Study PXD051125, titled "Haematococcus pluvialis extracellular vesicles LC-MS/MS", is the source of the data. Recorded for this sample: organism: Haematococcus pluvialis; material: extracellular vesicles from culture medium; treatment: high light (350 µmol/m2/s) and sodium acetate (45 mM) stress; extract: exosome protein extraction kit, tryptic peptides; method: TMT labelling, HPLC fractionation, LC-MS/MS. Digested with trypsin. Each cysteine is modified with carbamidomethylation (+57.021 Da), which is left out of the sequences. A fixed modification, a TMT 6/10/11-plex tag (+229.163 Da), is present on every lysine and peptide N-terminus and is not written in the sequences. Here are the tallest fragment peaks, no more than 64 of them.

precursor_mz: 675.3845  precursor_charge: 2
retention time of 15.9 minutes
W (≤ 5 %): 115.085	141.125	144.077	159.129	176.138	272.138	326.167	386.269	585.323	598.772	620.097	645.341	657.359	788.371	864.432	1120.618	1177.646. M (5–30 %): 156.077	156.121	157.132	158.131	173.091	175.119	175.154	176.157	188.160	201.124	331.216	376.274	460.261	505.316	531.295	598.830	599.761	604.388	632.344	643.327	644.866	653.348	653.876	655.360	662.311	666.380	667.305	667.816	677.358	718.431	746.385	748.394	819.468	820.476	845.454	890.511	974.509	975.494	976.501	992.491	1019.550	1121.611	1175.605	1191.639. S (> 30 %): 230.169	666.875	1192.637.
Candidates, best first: {"TEATNVEK": "firm"}
Modifications: only the fixed ones | Molecular formula: C52[13C]8H102N12[15N]2O20 | Error: -4.4 ppm | Cleavages seen: 7 of 7 | From protein: DNA2/NAM7 helicase-like C-terminal domain-containing protein (HaLaN_07100, A0A699YNL5) | Position in protein: 24-31 | Order not shown by the fragments: none
What each peak is: 376.274 (y1), 505.316 (y2), 604.388 (y3), 718.431 (y4), 819.468 (y5), 890.511 (y6), 1019.550 (y7), 331.216 (b1), 460.261 (b2), 531.295 (b3), 632.344 (b4), 746.385 (b5), 845.454 (b6), 666.380 (parent-H2O++), 666.875 (parent-NH3++), 230.169 (whole tag)